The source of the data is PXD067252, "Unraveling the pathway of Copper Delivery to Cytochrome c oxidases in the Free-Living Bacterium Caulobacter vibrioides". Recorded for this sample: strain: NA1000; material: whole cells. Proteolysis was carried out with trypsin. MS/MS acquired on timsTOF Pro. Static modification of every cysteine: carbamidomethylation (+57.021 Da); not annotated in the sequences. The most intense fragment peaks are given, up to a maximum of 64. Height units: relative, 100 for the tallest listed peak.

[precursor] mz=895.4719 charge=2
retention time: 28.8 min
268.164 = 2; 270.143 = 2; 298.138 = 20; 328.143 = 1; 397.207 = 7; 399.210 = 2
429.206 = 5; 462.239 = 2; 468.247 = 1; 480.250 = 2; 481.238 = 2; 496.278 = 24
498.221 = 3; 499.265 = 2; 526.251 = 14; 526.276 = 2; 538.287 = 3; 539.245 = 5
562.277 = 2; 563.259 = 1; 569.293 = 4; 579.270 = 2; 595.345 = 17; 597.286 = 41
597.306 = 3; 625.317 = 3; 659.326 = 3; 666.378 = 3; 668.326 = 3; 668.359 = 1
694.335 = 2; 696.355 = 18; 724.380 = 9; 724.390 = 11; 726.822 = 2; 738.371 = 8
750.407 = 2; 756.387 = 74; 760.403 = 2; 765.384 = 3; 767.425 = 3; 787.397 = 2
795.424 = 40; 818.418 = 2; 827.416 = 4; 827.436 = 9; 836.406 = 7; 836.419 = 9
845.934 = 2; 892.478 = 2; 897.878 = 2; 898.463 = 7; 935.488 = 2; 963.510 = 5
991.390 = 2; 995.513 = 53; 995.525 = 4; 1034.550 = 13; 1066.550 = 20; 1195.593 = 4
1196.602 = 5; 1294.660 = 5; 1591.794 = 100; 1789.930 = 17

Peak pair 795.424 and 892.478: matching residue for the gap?
The peaks are 97.054 apart, matching proline (P) with residue mass 97.053.

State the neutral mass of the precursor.
1788.929 Da, calculated as (m/z − 1.00728) × 2.

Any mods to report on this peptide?
Modifications to report: none.

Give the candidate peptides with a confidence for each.
VVPAEVEAPAAPPTNEAK, very strong

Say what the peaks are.
268.16,int VPA
298.14,int PAE
397.21,int VPAE
496.28,b5
526.25,int PAEVE
539.25,int PPTNE
562.28,y5
595.35,b6
597.29,int PAEVEA
724.39,b7
738.37,y7-H2O
756.39,y7
767.43,a8
787.40,y16-H2O++
795.42,b8
845.93,y17++
892.48,b9
898.46,y9
963.51,b10
995.51,y10
1034.55,b11
1066.55,y11
1195.59,y12
1196.60,y12 iso1
1294.66,y13
1591.79,y16
1789.93,precursor

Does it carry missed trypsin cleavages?
None.